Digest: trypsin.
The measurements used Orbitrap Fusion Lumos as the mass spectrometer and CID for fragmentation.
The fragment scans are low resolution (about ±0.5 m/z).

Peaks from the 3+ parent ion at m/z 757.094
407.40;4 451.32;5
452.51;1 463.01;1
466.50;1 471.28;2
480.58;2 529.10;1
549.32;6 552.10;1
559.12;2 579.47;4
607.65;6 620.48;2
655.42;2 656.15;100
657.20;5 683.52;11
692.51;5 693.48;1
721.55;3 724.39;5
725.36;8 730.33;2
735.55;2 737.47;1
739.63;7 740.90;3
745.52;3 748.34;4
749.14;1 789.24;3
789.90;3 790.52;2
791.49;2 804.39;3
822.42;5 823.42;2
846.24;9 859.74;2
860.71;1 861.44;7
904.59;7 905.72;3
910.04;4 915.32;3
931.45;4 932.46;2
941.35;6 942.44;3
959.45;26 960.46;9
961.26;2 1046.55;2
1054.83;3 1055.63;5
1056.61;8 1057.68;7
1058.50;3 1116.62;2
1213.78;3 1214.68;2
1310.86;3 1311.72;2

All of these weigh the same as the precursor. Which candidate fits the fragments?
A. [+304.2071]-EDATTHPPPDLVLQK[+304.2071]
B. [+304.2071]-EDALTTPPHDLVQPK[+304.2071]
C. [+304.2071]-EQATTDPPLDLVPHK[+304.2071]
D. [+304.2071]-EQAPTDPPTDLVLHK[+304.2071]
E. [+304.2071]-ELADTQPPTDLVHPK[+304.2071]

The peptide is [+304.2071]-EDATTHPPPDLVLQK[+304.2071] (A).

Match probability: 99%
Fragment assignments: 656.15 -> y9²⁺, 959.45 -> b6, 683.52 -> b10²⁺, 960.46 -> b6 M+1, 846.24 -> b13²⁺, 1056.61 -> b7, 904.59 -> y5, 549.32 -> b2, 451.32 -> y1, 692.51 -> y3, 822.42 -> b5, 724.39 -> y10²⁺, 579.47 -> y2, 931.45 -> a6, 905.72 -> y5 M+1, 1213.78 -> y8, 804.39 -> b5-H2O, 1310.86 -> y9, 1311.72 -> y9 M+1, 823.42 -> b5 M+1, 791.49 -> y4, 1214.68 -> y8 M+1, 452.51 -> y1 M+1, 693.48 -> y3 M+1